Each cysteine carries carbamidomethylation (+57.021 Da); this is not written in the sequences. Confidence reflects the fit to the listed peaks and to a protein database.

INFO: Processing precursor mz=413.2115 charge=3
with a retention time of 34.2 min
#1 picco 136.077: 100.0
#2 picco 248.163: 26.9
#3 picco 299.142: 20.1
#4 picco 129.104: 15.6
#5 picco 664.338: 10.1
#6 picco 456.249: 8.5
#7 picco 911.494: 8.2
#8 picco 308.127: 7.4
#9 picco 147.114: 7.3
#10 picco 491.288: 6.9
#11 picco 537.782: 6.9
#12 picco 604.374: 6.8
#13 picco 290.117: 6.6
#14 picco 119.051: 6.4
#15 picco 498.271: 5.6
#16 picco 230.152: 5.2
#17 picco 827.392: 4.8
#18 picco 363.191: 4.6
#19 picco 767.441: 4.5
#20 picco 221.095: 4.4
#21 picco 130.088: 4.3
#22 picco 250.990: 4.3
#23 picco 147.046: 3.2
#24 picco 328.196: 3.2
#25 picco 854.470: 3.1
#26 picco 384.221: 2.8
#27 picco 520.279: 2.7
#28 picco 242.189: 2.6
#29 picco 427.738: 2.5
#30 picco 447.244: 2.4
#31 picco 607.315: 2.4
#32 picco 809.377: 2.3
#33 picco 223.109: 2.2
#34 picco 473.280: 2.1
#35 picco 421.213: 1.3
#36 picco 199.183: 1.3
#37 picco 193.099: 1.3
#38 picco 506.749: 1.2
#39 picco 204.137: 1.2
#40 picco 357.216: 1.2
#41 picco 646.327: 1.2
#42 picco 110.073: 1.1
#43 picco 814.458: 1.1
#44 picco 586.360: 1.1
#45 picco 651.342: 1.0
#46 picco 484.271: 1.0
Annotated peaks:
147.114  y1
248.163  y2
363.191  y3
491.288  y4
604.374  y5
767.441  y6
384.221  y6(2+)
854.470  y7
427.738  y7(2+)
911.494  y8
456.249  y8(2+)
537.782  y9(2+)
129.104  y1-H2O
130.088  y1-NH3
230.152  y2-H2O
473.280  y4-H2O
586.360  y5-H2O
447.244  y8-H2O(2+)
299.142  a2
193.099  internal-YG-CO
221.095  internal-YG
242.189  internal-LK
290.117  internal-YGS-H2O
308.127  internal-YGS
357.216  internal-LKD
421.213  internal-GSYL
520.279  internal-YLKD
136.077  immonium Y
Best match: YYGSYLKDTK
Est. probability: 99%
Share of listed intensity explained: 83% | Cleavages seen: 9 of 9 | Organism: Homo sapiens

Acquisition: Sample species: Homo sapiens. Protease: trypsin. Which fragmentation method? HCD.